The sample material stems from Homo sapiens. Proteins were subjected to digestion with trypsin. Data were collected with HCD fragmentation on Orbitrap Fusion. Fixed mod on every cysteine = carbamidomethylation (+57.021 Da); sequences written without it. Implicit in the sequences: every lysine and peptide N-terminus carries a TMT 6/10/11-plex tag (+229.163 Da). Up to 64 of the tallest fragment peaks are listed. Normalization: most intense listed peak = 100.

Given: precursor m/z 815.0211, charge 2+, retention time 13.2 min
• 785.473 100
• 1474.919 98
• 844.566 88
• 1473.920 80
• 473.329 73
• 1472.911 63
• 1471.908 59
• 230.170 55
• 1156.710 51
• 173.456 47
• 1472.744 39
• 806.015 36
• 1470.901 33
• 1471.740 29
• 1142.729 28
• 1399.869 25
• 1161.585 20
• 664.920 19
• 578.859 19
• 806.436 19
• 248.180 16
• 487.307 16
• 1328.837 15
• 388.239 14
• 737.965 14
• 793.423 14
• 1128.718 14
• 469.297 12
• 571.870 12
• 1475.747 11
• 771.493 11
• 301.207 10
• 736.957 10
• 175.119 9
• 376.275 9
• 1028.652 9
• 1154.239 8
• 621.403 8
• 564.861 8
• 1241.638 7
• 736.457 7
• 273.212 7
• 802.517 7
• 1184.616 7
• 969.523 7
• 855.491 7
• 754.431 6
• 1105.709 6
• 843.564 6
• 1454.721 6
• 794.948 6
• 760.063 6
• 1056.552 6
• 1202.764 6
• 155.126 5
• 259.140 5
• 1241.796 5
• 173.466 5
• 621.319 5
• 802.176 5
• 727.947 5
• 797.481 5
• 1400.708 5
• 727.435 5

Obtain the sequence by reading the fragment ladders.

A neutral mass of 1628.028 Da follows from the precursor at m/z 815.0211 with charge 2+.

Reading from the C-terminal end, the y series starts at water plus a proton (19.018):
y1 376.275: +357.257 = K(+229.16)
y2 473.329: +97.054 = P
y? 785.473: +312.144 = a gap of unknown composition
y? 1142.729: +357.256 = K(+229.16)
y? 1241.796: +99.067 = V
y? 1328.837: +87.041 = S
How far from the last y ion to MH+? 300.20 = A with the terminal +229.16

b ladder, read from the N-terminal end, beginning with a proton (1.007):
b1 301.207: +300.200 = A with the terminal +229.16
b2 388.239: +87.032 = S
b3 487.307: +99.068 = V
b4 844.566: +357.259 = K(+229.16)
b6 1028.652: +184.086 = perhaps P + S (order unknown)
b7 1156.710: +128.058 = Q
The whole peptide (MH+ - H2O) lies 454.31 above the last b ion, matching perhaps K(+229.16) + P (order unknown)

Combined: ASVK(184.086 Da)QPK. These steps give only the mass of each gap.

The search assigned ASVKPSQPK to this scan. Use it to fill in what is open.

The gap of 184.086 is PS, calculated 184.085.
Calculated mass 1628.023 Da; observed 1628.028 Da.

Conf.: confident, 99%
Fragment ions: 376.275 [y1+], 473.329 [y2+], 785.473 [y5+], 1142.729 [y6+], 571.870 [y6++], 1241.796 [y7+], 621.403 [y7++], 1328.837 [y8+], 664.920 [y8++], 301.207 [b1+], 388.239 [b2+], 487.307 [b3+], 844.566 [b4+], 1028.652 [b6+], 1156.710 [b7+], 578.859 [b7++], 469.297 [b3-H2O+], 273.212 [a1+], 1128.718 [a7+], 806.015 [parent-H2O++], 230.170 [whole tag]